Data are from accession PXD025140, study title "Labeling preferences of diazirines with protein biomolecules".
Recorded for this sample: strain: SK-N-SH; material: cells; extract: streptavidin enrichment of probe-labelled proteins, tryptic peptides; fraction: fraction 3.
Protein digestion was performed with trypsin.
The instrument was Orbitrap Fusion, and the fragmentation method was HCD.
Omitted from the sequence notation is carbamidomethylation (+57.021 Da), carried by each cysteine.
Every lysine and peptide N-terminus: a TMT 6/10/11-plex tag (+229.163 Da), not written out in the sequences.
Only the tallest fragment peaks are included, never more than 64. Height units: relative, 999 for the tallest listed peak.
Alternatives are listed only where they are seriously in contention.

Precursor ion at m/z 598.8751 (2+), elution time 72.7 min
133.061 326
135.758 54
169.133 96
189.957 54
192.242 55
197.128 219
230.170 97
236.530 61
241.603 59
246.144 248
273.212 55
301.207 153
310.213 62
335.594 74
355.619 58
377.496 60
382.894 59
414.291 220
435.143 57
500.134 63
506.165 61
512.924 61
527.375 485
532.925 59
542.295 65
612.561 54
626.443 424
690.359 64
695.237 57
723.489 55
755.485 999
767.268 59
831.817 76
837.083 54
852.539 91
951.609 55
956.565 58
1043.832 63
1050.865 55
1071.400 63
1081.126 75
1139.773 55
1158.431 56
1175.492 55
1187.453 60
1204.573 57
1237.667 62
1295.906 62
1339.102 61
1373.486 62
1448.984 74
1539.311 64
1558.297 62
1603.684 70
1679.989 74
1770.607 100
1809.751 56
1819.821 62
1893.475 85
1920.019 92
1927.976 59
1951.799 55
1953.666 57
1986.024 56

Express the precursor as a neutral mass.
Subtract 1.00728 from the m/z and multiply the result by 2: 1195.736 Da.

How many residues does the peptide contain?
It contains 9 residues.

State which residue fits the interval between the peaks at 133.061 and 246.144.
Difference 113.083, in line with leucine or isoleucine (L/I) (residue mass 113.084).

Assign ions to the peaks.
133.061  y1
169.133  internal PV-CO
197.128  internal PV
230.170  tag ion
246.144  y2
273.212  a1
301.207  b1
310.213  internal PVI
414.291  b2
527.375  b3
626.443  b4
755.485  b5
852.539  b6
951.609  b7

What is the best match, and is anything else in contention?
{"ALLVEPVIN": "firm"}